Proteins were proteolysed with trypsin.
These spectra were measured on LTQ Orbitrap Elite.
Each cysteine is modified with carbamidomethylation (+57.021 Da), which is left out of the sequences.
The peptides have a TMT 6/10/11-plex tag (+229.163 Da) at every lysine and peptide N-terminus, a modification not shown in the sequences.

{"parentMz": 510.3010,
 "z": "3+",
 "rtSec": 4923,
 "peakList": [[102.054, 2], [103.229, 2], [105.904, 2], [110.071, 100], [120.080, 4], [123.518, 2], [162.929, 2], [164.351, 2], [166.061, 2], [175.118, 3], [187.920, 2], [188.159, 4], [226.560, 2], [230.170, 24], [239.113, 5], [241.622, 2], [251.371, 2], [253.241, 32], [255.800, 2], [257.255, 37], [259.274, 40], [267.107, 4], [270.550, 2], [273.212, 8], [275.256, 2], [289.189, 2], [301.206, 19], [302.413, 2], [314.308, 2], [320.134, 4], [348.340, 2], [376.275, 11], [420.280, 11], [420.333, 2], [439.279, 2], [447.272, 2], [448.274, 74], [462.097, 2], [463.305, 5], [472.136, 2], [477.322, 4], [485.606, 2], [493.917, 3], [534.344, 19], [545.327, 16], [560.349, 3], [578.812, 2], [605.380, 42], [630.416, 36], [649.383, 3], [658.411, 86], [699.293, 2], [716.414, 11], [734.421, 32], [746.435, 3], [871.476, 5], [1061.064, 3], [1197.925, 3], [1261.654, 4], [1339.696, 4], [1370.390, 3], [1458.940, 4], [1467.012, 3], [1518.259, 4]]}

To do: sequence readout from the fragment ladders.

With a charge of 3+, the precursor at m/z 510.3010 amounts to 1527.881 Da as a neutral molecule.

y series | from C-terminus | start H2O + H+ (19.018):
y1 376.275: +357.257 = K(+229.16)
y2 477.322: +101.047 = T
y3 534.344: +57.022 = G
y4 605.380: +71.036 = A
y5 734.421: +129.041 = E
y6 871.476: +137.055 = H
Last y ion to whole peptide (MH+): 657.41 = a gap, not read here

The b-ion series, read from the N-terminus, with a start of 1.007 (one proton):
b1 301.206: +300.199 = A with the terminal +229.16
b2 448.274: +147.068 = F
b3 545.327: +97.053 = P
b4 658.411: +113.084 = L/I

Spectrum assigned to AFPLHEAGTK (calc. 1527.882 Da). The masses do not tell L from I, so that choice is not read from the ladders.

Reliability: 99%
Marked peaks: 376.275: y1, 477.322: y2, 534.344: y3, 605.380: y4, 734.421: y5, 871.476: y6, 301.206: b1, 448.274: b2, 545.327: b3, 658.411: b4, 716.414: y5-H2O, 273.212: a1, 420.280: a2, 630.416: a4, 239.113: HE-CO internal, 267.107: HE internal, 102.054: imm. E, 110.071: imm. H, 120.080: imm. F, 230.170: cleaved tag